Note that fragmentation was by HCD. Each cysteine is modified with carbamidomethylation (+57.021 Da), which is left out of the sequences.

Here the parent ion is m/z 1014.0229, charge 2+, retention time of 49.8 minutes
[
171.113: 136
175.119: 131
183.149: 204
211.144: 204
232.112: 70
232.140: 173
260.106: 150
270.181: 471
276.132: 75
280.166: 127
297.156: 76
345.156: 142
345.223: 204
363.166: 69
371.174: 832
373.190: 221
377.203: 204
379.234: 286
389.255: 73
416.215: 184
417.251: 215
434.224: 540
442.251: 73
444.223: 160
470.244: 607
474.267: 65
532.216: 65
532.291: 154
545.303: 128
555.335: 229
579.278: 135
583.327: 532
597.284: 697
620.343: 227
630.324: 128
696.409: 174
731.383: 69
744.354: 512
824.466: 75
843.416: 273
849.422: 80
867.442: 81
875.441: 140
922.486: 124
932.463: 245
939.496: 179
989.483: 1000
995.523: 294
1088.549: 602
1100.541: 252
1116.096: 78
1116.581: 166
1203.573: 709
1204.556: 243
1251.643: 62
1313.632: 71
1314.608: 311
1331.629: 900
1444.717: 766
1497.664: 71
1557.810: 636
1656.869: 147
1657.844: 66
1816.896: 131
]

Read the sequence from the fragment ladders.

The neutral mass is 2026.031 Da for the 2+ precursor at m/z 1014.0229.

Start at 19.018 (water plus a proton) and follow the y series from the C-terminus:
y1 175.119: +156.101 = R
y2 232.140: +57.021 = G
y3 345.223: +113.083 = L/I
y4 474.267: +129.044 = E
y5 545.303: +71.036 = A
y6 731.383: +186.080 = W
y8 875.441: +144.058 = possibly G + S (order not shown)
y9 932.463: +57.022 = G
y10 989.483: +57.020 = G
y11 1088.549: +99.066 = V
y12 1203.573: +115.024 = D
y13 1331.629: +128.056 = Q
y14 1444.717: +113.088 = L/I
y15 1557.810: +113.093 = L/I
y16 1656.869: +99.059 = V
y17 1816.896: +160.027 = C(+57.02)
Interval from the last y ion to the full peptide (MH+): 210.14 = possibly L/I + P (order not shown)

b series read N-terminus first; origin at a proton (1.007):
b2 211.144: +210.137 = possibly L/I + P (order not shown)
b3 371.174: +160.030 = C(+57.02)
b4 470.244: +99.070 = V
b5 583.327: +113.083 = L/I
b6 696.409: +113.082 = L/I
b7 824.466: +128.057 = Q
b8 939.496: +115.030 = D

These singly charged ions give only part of the sequence: [210.137 Da]CVLLQDVGG[144.058 Da]WAELGR. Mass does not tell L from I, so L stands for either.

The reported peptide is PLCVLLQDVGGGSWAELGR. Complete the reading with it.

Gap 210.137 -> PL (210.137)
Gap 144.058 -> GS (144.053)
The peptide's calculated mass is 2026.031 Da.

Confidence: 0.99
Interpreted peaks: 175.119: y1 +R | 232.140: y2 +G | 345.223: y3 +L | 474.267: y4 +E | 545.303: y5 +A | 731.383: y6 +W | 875.441: y8 +GS | 932.463: y9 +G | 989.483: y10 +G | 1088.549: y11 +V | 1203.573: y12 +D | 1331.629: y13 +Q | 1444.717: y14 +L | 1557.810: y15 +L | 1656.869: y16 +V | 1816.896: y17 +C | 211.144: b2 +PL | 371.174: b3 +C | 470.244: b4 +V | 583.327: b5 +L | 696.409: b6 +L | 824.466: b7 +Q | 939.496: b8 +D | 1313.632: y13-H2O | 1314.608: y13-NH3 | 183.149: a2 | 442.251: a4 | 555.335: a5 | 171.113: internal LG | 232.112: internal CV-CO | 260.106: internal CV | 345.156: internal SWA | 373.190: internal LCV